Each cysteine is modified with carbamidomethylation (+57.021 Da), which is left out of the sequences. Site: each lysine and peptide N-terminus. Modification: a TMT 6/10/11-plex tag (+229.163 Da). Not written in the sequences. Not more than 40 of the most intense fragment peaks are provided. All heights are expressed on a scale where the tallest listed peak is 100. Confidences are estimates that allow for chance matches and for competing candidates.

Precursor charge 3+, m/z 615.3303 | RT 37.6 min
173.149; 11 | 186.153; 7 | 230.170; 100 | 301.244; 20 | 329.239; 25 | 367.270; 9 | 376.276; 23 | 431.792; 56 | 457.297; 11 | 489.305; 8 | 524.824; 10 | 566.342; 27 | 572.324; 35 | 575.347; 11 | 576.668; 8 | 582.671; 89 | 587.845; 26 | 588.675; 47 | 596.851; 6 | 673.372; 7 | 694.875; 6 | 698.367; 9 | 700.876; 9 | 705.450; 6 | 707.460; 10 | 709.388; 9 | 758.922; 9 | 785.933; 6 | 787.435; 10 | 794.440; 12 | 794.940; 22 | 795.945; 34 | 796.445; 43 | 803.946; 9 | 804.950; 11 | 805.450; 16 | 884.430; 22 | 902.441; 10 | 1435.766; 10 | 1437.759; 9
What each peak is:
| m/z | ion |
|---|---|
| 376.28 | y1 |
| 367.27 | y2^2 |
| 431.79 | y3^2 |
| 489.31 | y4^2 |
| 524.82 | y5^2 |
| 329.24 | b1 |
| 457.30 | b2 |
| 572.32 | b3 |
| 587.85 | y7-H3PO4^2 |
| 709.39 | y9-H3PO4^2 |
| 698.37 | b5-H3PO4 |
| 884.43 | b7-H3PO4 |
| 301.24 | a1 |
| 582.67 | precursor-H3PO4^3 |
| 673.37 | internal-ADEK |
| 230.17 | tag ion |
Assignment: VQDGS[Phospho]ADEKK - 0.99
Modified residues: phosphorylation on S5 | Chemical formula: C67[13C]12H134N16[15N]3O28P | Error: -0.3 ppm | Cleavages seen: 8 of 9 | Organism: Plasmodium falciparum | Observed mass: 1842.969 Da | Residues the ladder does not order: G4-S5

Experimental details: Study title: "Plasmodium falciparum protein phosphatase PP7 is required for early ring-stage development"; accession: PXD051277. Sample organism: Plasmodium falciparum 3D7. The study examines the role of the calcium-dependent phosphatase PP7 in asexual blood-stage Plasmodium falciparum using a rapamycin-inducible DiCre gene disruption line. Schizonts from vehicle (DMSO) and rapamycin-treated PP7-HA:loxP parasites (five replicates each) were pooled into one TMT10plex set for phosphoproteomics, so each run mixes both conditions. Sample details: strain: 3D7 DiCre PP7-HA:loxP; material: schizonts (saponin-lysed parasite pellet); medium: RPMI 1640 with Albumax II in human erythrocytes; extract: SMOAC phosphopeptide enrichment, basic reversed-phase fractionation; tmt channels: vehicle (DMSO) vs rapamycin-induced PP7 disruption, 5 each; fraction: fraction 4. The digest was prepared with trypsin. Spectra from Orbitrap Eclipse, fragmentation method HCD.